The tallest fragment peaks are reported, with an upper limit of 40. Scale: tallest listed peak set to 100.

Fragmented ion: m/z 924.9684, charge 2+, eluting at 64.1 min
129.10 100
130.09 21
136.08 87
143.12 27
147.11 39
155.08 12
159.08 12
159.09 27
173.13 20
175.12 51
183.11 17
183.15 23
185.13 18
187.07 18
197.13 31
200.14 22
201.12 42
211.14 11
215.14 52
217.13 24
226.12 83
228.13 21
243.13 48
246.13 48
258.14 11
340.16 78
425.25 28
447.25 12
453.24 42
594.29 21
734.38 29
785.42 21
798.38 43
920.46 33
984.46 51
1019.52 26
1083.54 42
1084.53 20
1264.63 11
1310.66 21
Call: ELAPQNIVWGFM[Oxidation]TAQK, probability 99%
Modified residues: oxidation on M12 | Formula: C84H129N21O24S | Monoisotopic mass: 1847.9240 Da | Cleavages seen: 8 of 15 | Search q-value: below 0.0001 | Taxon: Phaeodactylum tricornutum | Precursor neutral mass: 1847.922 Da | Residues the ladder does not order: E1-L2, A3-Q5, N6-I7, G10-F11, T13-Q15
Assigned peaks: 129.10 y1-H2O, 130.09 y1-NH3, 147.11 y1, 159.09 imm. W, 215.14 a2, 243.13 b2, 258.14 y2-NH3, 340.16 internal PQN, 447.25 y4, 453.24 internal PQNI, 594.29 y5, 734.38 y7-CH4SO, 798.38 y7, 920.46 y8-CH4SO, 984.46 y8, 1019.52 y9-CH4SO, 1083.54 y9, 1310.66 y11

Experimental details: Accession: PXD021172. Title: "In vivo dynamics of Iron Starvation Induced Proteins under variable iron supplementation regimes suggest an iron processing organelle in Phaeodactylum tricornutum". The sample analysed here came from Phaeodactylum tricornutum. The sample: material: cells. Cleavage enzyme: trypsin. Data were collected on Q Exactive Plus.